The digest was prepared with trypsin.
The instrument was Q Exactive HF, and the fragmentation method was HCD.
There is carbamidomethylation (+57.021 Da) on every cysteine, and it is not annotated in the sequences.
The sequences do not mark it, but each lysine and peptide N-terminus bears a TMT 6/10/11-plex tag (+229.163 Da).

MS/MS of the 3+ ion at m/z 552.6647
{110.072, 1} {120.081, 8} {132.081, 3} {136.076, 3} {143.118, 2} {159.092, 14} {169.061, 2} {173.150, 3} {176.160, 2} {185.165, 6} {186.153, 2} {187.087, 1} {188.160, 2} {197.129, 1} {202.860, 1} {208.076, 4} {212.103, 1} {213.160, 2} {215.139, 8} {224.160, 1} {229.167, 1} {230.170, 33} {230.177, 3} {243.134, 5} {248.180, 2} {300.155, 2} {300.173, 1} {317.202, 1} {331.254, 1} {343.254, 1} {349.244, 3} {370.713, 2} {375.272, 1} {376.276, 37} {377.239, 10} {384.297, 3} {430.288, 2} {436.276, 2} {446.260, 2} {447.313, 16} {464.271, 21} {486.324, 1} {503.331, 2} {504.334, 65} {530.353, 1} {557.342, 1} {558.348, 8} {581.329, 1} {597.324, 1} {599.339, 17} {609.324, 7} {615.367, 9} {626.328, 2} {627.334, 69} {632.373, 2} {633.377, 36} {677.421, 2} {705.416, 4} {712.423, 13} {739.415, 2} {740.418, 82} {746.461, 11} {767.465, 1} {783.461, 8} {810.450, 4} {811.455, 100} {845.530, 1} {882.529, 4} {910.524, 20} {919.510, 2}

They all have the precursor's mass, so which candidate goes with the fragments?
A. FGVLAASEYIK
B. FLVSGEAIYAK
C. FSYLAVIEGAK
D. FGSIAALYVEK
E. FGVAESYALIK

The answer is C. Totals of matched b and y ions: 2 for A, 4 for B, 13 for C, 4 for D and 2 for E.

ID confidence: 99%
Assigned peaks: 120.081: F immonium; 136.076: Y immonium; 185.165: int(VI-CO); 213.160: int(VI); 215.139: int(IE-CO); 224.160: y2 2+; 230.170: cleaved tag; 243.134: int(IE); 300.155: int(IEG); 349.244: a1; 376.276: y1; 377.239: b1; 430.288: y2-NH3; 436.276: a2; 446.260: b2-H2O; 447.313: y2; 464.271: b2; 486.324: y3-H2O; 504.334: y3; 599.339: a3; 609.324: b3-H2O; 615.367: y4-H2O; 627.334: b3; 633.377: y4; 712.423: a4; 740.418: b4; 746.461: y5; 783.461: a5; 811.455: b5; 845.530: y6; 882.529: a6; 910.524: b6